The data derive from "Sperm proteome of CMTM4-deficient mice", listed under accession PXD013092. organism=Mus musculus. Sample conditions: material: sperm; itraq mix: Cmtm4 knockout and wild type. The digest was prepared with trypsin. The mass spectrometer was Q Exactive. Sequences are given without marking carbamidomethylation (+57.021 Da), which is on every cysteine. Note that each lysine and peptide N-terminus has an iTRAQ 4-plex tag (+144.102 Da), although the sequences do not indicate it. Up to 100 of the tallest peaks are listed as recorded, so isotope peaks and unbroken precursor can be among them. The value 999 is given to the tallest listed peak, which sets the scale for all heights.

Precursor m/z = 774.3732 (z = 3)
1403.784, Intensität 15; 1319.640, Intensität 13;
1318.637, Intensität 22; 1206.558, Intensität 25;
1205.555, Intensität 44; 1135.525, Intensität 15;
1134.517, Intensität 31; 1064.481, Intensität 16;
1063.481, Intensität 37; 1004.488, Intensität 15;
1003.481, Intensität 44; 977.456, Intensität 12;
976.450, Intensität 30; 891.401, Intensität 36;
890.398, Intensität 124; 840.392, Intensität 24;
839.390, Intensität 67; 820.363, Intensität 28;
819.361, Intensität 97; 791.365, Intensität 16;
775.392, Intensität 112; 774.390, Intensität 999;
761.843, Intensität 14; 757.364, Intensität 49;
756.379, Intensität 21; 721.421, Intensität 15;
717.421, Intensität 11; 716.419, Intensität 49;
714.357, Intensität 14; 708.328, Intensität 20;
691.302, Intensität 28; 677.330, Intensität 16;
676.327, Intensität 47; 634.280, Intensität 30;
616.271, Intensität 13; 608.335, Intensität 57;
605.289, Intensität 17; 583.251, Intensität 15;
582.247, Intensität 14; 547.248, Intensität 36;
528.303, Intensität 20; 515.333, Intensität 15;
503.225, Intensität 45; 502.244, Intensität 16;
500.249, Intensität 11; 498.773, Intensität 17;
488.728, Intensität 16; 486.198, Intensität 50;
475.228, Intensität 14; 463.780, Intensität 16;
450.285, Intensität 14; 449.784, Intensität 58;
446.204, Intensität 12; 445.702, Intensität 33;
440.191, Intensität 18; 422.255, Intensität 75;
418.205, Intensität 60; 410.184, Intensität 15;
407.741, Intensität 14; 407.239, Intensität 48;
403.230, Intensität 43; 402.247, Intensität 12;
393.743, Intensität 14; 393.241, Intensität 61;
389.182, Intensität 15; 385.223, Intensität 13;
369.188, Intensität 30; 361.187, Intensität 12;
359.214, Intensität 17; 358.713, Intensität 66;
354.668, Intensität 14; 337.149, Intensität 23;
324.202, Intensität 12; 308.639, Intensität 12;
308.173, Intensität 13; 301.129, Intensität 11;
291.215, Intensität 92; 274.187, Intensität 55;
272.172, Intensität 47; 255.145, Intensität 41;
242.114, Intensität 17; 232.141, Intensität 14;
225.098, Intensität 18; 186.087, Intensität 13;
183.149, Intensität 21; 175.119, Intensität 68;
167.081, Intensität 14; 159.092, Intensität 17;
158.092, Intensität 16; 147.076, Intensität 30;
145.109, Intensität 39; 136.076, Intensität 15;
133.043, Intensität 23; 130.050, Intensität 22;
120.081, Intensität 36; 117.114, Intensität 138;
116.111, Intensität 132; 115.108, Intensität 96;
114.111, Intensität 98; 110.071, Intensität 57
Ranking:
1. SADESGQALLAASHYASDEVR | 0.99
Chemical formula: C94[13C]3H153N28[15N]O37; Precursor mass error: -3.2 ppm; Matched intensity: 40%; Source protein: Spectrin alpha chain, non-erythrocytic 1 (Sptan1, P16546); Location: 419-439; Measured neutral mass: 2320.098 Da
Assigned peaks: 117.114 is reporter, 116.111 is reporter, 890.398 is b8, 114.111 is reporter, 819.361 is b7, 115.108 is reporter, 175.119 is y1, 839.390 is y7, 418.205 is b3, 110.071 is Imm-H, 274.187 is y2, 676.327 is y6, 1003.481 is b9, 1205.555 is y11, 403.230 is y3, 145.109 is cleaved tag, 1063.481 is y9, 891.401 is b8 M+1, 547.248 is b4, 1134.517 is y10, 634.280 is b5, 976.450 is y8, 691.302 is b6, 820.363 is b7 M+1, 1206.558 is y11 M+1, 840.392 is y7 M+1, 1318.637 is y12, 605.289 is y5, 791.365 is a7, 158.092 is y1-NH3, 677.330 is y6 M+1, 488.728 is y8^2+, 1064.481 is y9 M+1, 136.076 is Imm-Y, 1004.488 is b9 M+1, 1135.525 is y10 M+1, 232.141 is b1, 385.223 is y3-H2O, 1319.640 is y12 M+1, 616.271 is b5-H2O, 977.456 is y8 M+1, 500.249 is y4-H2O